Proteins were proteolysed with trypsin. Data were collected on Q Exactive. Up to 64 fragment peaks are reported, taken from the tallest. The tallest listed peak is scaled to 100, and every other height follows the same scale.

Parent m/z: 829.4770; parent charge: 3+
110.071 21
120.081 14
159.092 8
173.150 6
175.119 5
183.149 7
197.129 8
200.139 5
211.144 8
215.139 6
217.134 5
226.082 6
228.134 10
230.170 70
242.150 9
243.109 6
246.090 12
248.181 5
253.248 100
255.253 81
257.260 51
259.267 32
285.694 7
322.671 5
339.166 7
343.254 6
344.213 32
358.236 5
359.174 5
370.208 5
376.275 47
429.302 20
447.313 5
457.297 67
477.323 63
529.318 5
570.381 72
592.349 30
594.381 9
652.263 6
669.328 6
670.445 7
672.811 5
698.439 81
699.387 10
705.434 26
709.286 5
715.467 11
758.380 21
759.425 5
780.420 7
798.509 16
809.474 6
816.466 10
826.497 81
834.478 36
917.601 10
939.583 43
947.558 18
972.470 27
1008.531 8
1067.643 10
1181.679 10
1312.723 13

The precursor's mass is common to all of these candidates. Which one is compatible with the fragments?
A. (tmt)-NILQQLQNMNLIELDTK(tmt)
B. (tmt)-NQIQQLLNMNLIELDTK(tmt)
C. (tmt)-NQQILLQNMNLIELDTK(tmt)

It is A, (tmt)-NILQQLQNMNLIELDTK(tmt).

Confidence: very strong
Ions assigned: b5 at 826.497; b4 at 698.439; b3 at 570.381; intact tag at 230.170; b2 at 457.297; y2 at 477.323; y1 at 376.275; b6 at 939.583; y5 at 834.478; b1 at 344.213; y3 at 592.349; y4 at 705.434; a2 at 429.302; y6 at 947.558; b9 at 1312.723; NM internal at 246.090; b7 at 1067.643; b8 at 1181.679; NL internal at 228.134; y5-18 at 816.466; LQ internal at 242.150; a4 at 670.445; QN internal at 243.109; b5-17 at 809.474; MNL internal at 359.174; NL-28 internal at 200.139; LQQ internal at 370.208